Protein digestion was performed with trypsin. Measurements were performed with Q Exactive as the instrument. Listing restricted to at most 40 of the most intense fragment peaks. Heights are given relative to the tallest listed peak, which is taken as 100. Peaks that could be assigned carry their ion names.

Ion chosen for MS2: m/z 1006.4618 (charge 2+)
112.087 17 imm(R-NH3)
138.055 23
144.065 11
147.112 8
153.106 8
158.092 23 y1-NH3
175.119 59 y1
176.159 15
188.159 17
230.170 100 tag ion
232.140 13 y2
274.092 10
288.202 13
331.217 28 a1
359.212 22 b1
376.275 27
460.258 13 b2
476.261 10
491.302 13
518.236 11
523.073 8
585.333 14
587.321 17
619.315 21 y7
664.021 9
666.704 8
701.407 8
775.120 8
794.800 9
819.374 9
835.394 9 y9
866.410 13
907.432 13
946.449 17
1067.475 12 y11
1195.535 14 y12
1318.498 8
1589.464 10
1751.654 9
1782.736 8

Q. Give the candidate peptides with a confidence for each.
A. {"[TMT6plex]-ETENNQMTSESGATAGR": "high"}

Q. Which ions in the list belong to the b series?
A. b1 and b2.